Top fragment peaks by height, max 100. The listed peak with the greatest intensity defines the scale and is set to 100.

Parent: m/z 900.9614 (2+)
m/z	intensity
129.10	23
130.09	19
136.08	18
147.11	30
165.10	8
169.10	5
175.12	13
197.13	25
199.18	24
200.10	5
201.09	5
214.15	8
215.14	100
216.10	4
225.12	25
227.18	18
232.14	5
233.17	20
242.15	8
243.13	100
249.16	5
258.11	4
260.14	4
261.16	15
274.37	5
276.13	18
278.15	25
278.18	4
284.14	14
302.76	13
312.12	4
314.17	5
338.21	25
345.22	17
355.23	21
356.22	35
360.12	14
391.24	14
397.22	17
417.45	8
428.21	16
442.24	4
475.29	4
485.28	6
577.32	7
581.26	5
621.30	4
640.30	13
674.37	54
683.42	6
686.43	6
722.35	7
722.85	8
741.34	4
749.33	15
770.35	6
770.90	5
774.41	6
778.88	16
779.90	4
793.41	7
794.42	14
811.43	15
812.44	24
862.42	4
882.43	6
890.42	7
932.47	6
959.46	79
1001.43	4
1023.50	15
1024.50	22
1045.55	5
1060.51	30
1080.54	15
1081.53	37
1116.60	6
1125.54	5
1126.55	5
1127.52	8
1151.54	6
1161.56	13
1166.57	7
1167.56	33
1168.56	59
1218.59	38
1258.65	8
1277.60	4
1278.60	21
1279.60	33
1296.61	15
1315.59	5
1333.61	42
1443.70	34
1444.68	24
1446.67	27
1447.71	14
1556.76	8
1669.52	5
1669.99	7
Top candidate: LLQLDGTTPIC[Carbamidomethyl]EDIGR
Posterior probability: 99%
Next best: n/a
Modified residues: carbamidomethylation on C11 | Chemical formula: C76H129N21O27S | Monoisotopic mass: 1799.9087 Da | Precursor error: -0.3 ppm | Explained intensity: 23% | Cleavages seen: 12 of 15 | Protein match: Mitochondrial-processing peptidase subunit beta (UQCR-C1, Q9VFF0) | Residues: 390-405 | Species: Drosophila melanogaster | Cleavage: one end was not made by the enzyme | Stretches of unproven order: C11-D13
Fragment annotation: 175.12 -> y1; 199.18 -> a2; 227.18 -> b2; 232.14 -> y2; 338.21 -> b3-NH3; 345.22 -> y3; 355.23 -> b3; 442.24 -> y4-H2O; 749.33 -> y6; 778.88 -> y14-H2O^2+; 862.42 -> y7; 959.46 -> y8; 1060.51 -> y9; 1161.56 -> y10; 1218.59 -> y11; 1315.59 -> y12-H2O; 1333.61 -> y12; 1556.76 -> y14-H2O

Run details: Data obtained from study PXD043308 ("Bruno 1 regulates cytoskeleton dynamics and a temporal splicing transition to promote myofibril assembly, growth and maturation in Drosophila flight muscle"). The sample under study is from Drosophila melanogaster. Proteins were subjected to digestion with trypsin. Instrument and fragmentation method: Q Exactive HF, HCD.